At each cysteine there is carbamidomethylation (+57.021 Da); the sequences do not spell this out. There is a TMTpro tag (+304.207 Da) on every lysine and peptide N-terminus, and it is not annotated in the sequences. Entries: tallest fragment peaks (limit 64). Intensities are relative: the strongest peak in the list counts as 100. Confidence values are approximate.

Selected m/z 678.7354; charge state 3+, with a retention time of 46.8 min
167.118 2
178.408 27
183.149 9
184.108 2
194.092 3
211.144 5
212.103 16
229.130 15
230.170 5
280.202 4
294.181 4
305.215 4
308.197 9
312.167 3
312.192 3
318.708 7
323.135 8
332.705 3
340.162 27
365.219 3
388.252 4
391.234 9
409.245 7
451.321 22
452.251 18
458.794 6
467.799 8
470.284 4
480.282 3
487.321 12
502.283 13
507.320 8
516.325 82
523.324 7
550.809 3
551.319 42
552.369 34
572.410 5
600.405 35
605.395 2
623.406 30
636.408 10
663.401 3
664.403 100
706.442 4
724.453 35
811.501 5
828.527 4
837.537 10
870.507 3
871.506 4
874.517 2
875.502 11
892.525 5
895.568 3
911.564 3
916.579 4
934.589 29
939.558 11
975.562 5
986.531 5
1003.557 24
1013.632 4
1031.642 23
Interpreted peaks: 451.321 = y1+ +K; 552.369 = y2+ +T; 623.406 = y3+ +A; 724.453 = y4+ +T; 837.537 = y5+ +L; 934.589 = y6+ +P; 467.799 = y6++; 1031.642 = y7+ +P; 516.325 = y7++; 452.251 = b1+ +M(+15.99); 551.319 = b2+ +V; 664.403 = b3+ +I; 875.502 = b5+ +PN; 1003.557 = b6+ +Q; 605.395 = y3-H2O+; 706.442 = y4-H2O+; 916.579 = y6-H2O+; 458.794 = y6-H2O++; 1013.632 = y7-H2O+; 507.320 = y7-H2O++; 487.321 = b2-CH4SO+; 600.405 = b3-CH4SO+; 811.501 = b5-CH4SO+; 939.558 = b6-CH4SO+; 986.531 = b6-NH3+; 523.324 = a2+; 636.408 = a3+; 975.562 = a6+; 183.149 = int. IP-CO; 184.108 = int. PN-CO; 211.144 = int. IP; 212.103 = int. PN; 294.181 = int. PLT-H2O; 308.197 = int. PPL; 312.192 = int. PLT; 340.162 = int. PNQ; 409.245 = int. PPLT; 480.282 = int. PPLTA; 305.215 = whole tag
ID: M(+15.99)VIPNQPPLTATK (firm)
Mods: oxidation on M1
Molecular formula: C79[13C]14H158N18[15N]4O25S
Calculated mass: 2033.1840 Da
Precursor mass error: +0.2 ppm
Intensity explained: 82%
Protein match: Lipoma-preferred partner (LPP, Q93052)
Protein's organism: Homo sapiens
Precursor neutral mass: 2033.184 Da

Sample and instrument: Taxonomy: Homo sapiens. Sample conditions: strain: HCT116; material: cell lysate; extract: soluble fraction after 48-58 °C heat gradient; multiplexed treatments: water control, O-acetyl-ADP-ribose, ADP-ribose, nicotinamide, NAD, AMP (1 mM each). Digestion of the proteins employed trypsin. The peptide ions were fragmented by HCD; the mass spectrometer was Orbitrap Fusion Lumos.